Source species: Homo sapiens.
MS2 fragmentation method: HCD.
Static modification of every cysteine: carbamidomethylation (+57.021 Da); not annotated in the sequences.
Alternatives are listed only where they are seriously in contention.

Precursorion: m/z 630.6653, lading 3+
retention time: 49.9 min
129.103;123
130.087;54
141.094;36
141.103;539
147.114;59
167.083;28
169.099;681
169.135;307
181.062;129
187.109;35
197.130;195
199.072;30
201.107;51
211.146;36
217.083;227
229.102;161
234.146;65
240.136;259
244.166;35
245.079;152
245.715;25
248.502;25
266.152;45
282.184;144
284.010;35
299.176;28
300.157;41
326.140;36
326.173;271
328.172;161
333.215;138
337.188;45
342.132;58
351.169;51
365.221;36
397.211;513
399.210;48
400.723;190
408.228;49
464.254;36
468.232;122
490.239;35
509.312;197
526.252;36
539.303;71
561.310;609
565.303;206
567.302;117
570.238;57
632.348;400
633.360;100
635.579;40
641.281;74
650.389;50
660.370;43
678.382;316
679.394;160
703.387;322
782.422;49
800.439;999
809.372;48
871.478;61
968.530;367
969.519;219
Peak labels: {"147.114": "y1", "234.146": "y2", "333.215": "y3", "464.254": "y4", "561.310": "y5", "632.348": "y6", "703.387": "y7", "800.439": "y8", "400.723": "y8++", "871.478": "y9", "968.530": "y10", "245.079": "b2", "342.132": "b3", "641.281": "b6", "809.372": "b8", "129.103": "y1-H2O", "130.087": "y1-NH3", "782.422": "y8-H2O", "217.083": "a2", "141.103": "int. AP-CO", "169.099": "int. AP", "169.135": "int. PV-CO", "187.109": "int. VS", "197.130": "int. PV", "201.107": "int. PM-CO", "211.146": "int. LP", "229.102": "int. PM", "240.136": "int. APA", "266.152": "int. PAP", "282.184": "int. PAL", "300.157": "int. VEA", "326.173": "int. EPV", "328.172": "int. PMV", "337.188": "int. PAPA", "397.211": "int. PVEA", "399.210": "int. APMV", "408.228": "int. PAPAA", "468.232": "int. PAAPM", "565.303": "int. PVEAPA", "567.302": "int. PAAPMV"}
Peptide: DEPVEAPALPAPAAPMVSK
How sure: secure, 99%
Chemical formula: C84H136N20O27S
Share of listed intensity explained: 82%
Backbone bonds with an ion: 14 of 18
Source protein: Bromodomain-containing protein 3 (BRD3, Q15059)
Position in protein: 417-435
Organism: Homo sapiens
Neutral mass: 1888.974 Da
Order not shown by the fragments: D1-E2, V4-A6, P7-A8